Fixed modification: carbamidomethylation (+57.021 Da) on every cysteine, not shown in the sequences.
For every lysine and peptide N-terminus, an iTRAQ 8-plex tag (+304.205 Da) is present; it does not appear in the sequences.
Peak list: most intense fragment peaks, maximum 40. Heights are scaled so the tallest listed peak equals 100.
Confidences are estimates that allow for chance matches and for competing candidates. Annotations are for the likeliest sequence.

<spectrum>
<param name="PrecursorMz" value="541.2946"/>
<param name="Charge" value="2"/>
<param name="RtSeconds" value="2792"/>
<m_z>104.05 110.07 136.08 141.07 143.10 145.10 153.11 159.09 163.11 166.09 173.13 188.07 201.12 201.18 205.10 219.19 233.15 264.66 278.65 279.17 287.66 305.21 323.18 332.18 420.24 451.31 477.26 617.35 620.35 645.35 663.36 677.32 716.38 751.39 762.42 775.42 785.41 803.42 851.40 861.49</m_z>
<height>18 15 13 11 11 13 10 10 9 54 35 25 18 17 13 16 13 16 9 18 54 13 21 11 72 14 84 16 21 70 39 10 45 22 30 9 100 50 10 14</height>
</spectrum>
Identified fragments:
166.09 y1
279.17 y2
420.24 b1
477.26 b2
645.35 b4
716.38 b5
803.42 b6
785.41 b6-H2O
617.35 a4
775.42 a6
173.13 internal SL-CO
201.12 internal SL
305.21 tag ion
Proposed peptide: DGPAASLF (near certain, 99%)
Modifications: only the fixed ones; Theoretical neutral mass: 1080.5758 Da; Mass error: -1.1 ppm; Bonds covered: 6 of 7; Peptide ends: one end was not made by the enzyme; Residues the ladder does not order: P3-A4

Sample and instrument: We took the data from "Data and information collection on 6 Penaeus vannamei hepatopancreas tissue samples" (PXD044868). Organism(s): Penaeus vannamei. Sample details: material: hepatopancreas; treatment: white spot syndrome virus infection; time: 12 h post infection. Cleavage enzyme: trypsin. The instrument in this experiment was Q Exactive HF.